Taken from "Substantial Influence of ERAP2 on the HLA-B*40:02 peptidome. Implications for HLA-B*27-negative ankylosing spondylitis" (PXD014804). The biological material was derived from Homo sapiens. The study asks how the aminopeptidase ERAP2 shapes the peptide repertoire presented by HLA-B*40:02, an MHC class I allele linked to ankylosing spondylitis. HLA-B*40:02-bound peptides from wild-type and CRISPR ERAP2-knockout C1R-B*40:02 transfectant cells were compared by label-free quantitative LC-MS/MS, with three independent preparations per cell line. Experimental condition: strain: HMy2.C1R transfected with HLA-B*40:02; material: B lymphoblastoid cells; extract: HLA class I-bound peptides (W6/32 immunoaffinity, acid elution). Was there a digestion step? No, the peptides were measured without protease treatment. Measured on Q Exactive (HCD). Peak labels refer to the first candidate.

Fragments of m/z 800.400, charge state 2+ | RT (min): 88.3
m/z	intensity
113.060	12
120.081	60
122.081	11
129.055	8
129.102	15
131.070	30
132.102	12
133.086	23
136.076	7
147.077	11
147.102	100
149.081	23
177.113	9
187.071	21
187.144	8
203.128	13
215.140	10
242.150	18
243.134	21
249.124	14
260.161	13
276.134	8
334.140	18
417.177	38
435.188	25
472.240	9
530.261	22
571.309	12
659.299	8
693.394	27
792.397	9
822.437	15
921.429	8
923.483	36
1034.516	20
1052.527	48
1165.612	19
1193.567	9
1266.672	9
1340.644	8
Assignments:
y1: 132.102
y2: 260.161
y6: 693.394
y7: 822.437
y8: 923.483
y9: 1052.527
y10: 1165.612
b2: 187.071
b3: 334.140
b4: 435.188
b11: 1193.567
b12: 1340.644
y2-18: 242.150
y2-17: 243.134
y9-18: 1034.516
b4-18: 417.177
b5-18: 530.261
b6-18: 659.299
int. TI-28: 187.144
int. TI: 215.140
int. FT: 249.124
int. FQ: 276.134
imm F: 120.081
Peptide call: GEFTIETEGKTFQL [high, 99%]
PTMs: none
Molecular formula: C72H110N16O25
Monoisotopic mass: 1598.7828 Da
Intensity explained: 61%
Backbone bonds with an ion: 10 of 13
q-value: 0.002
Organism: Homo sapiens
Order taken from the database: G1-E2, G9-T11